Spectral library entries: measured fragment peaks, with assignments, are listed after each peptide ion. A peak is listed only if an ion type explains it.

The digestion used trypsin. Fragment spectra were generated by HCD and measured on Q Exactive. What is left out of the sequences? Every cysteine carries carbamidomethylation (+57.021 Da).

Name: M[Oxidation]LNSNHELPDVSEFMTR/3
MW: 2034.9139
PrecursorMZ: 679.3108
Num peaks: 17
104.053 20 imm M
110.072 69 imm H
120.081 88 imm F
175.119 100 y1
197.129 61 b2-CH4SO
233.131 39 a2
421.677 26 b7 2+
541.257 19 y9 2+
554.280 35 y4
662.321 28 y11 2+
683.317 24 y5
770.350 63 y6
842.341 20 b7
869.421 26 y7
955.423 24 b8
984.448 23 y8
1081.498 71 y9
How sure: near certain, 98%

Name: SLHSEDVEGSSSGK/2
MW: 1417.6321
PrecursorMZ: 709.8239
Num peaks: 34
110.072 48 imm H
129.103 10 y1-H2O
130.087 5 y1-NH3
147.113 9 y1
173.129 11 a2
186.124 5 y2-H2O
204.135 10 y2
225.099 10 int(HS)
291.166 12 y3
320.173 16 b3-H2O
338.183 37 b3
378.199 8 y4
425.217 9 b4
465.230 4 y5
469.171 3 int(HSED)
522.255 15 y6
536.252 3 b5-H2O
554.261 3 b5
600.762 25 y12-H2O 2+
609.767 100 y12 2+
633.286 3 y7-H2O
651.295 12 y7
666.305 6 y13 2+
669.283 7 b6
700.821 22 precursor-H2O 2+
750.359 11 y8
768.352 7 b7
865.389 13 y9
897.406 5 b8
994.431 17 y10
1041.456 3 b10
1063.451 5 y11-H2O
1081.466 56 y11
1218.527 9 y12
How sure: near certain, 99%